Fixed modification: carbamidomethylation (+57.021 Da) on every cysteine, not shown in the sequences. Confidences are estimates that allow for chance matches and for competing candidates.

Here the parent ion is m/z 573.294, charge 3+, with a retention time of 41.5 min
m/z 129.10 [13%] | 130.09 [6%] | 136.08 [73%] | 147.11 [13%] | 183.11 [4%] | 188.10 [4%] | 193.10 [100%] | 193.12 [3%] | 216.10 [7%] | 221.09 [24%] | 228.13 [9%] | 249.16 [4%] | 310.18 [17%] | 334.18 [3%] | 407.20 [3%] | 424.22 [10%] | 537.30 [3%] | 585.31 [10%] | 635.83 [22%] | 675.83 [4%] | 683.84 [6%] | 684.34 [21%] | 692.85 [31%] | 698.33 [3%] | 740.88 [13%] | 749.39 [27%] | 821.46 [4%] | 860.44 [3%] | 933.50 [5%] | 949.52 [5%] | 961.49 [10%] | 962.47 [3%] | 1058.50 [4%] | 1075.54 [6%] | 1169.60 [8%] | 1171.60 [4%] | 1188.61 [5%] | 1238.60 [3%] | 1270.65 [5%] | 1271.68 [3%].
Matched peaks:
y1+ +K 147.11
y2+ +Y 310.18
y3+ +N 424.22
y4+ +L 537.30
y6+ +RQ 821.46
y7+ +Q 949.52
y9+ +GY 1169.60
y9++ 585.31
y10+ +T 1270.65
y10++ 635.83
y11++ +N 692.85
y12++ +L 749.39
b2+ +GY 221.09
b3+ +L 334.18
y1-H2O+ 129.10
y1-NH3+ 130.09
y3-NH3+ 407.20
y11-H2O++ 683.84
y11-NH3++ 684.34
y12-NH3++ 740.88
a2+ 193.10
internal NT-CO 188.10
internal NT 216.10
internal LN 228.13
imm. Y 136.08
Sequence: GYLNTGYQRQLNYK (firm, 99%)
PTMs: none
Share of listed intensity explained: 87%
Backbone bonds with an ion: 10 of 13
Protein's organism: Homo sapiens
Neutral mass: 1716.860 Da
Order not shown by the fragments: G1-Y2, G6-Y7, R9-Q10

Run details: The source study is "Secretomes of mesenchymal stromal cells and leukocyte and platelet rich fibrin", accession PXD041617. The biological source of the sample is Homo sapiens. Recorded for this sample: material: L-PRF conditioned medium; extract: conditioned medium, 3 kDa ultrafiltration. Proteolytic enzyme: trypsin. MS/MS on LTQ Orbitrap Elite, fragmentation by HCD.